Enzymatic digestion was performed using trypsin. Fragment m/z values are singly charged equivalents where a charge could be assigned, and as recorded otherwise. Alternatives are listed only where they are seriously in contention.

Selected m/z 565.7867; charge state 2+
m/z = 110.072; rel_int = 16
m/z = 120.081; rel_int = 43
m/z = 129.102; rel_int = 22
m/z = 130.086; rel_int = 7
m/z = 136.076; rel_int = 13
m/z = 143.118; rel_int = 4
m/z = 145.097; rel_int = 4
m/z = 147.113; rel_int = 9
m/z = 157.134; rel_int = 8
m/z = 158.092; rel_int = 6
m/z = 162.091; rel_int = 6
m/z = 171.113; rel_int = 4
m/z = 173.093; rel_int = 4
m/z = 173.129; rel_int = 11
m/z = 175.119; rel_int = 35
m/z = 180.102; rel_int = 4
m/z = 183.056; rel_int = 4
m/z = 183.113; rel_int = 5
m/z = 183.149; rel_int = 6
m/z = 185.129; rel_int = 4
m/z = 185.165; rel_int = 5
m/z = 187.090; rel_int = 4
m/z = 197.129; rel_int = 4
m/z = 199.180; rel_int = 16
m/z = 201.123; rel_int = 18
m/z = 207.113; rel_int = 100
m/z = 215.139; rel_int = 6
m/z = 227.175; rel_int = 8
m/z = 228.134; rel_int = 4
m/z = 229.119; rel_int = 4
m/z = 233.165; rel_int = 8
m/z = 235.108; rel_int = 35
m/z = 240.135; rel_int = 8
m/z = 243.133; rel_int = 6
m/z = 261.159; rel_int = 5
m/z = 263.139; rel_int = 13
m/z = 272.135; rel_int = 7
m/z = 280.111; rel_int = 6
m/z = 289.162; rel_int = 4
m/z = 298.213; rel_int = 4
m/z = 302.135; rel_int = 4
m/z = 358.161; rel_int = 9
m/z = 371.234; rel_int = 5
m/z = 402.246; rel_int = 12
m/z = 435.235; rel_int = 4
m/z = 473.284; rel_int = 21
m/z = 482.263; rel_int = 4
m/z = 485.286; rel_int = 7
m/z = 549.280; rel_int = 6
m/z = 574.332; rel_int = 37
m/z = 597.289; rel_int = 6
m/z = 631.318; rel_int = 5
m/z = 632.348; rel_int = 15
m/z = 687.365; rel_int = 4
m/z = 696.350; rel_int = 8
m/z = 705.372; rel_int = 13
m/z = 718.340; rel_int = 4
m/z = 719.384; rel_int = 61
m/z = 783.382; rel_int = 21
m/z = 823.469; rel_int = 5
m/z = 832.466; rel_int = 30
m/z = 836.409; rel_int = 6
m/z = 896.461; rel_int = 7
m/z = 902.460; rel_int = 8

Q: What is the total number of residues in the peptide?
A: 9 residues.

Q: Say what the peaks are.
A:
| m/z | ion |
|---|---|
| 175.119 | y1 |
| 435.235 | y3 |
| 549.280 | y4 |
| 696.350 | y5 |
| 783.382 | y6 |
| 896.461 | y7 |
| 235.108 | b2 |
| 158.092 | y1-NH3 |
| 485.286 | y4-CH4SO |
| 632.348 | y5-CH4SO |
| 719.384 | y6-CH4SO |
| 832.466 | y7-CH4SO |
| 207.113 | a2 |
| 120.081 | Imm-F |

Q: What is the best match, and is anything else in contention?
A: SFISFNIM(ox)R
Confidence: 99%

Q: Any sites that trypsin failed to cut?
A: No site was missed.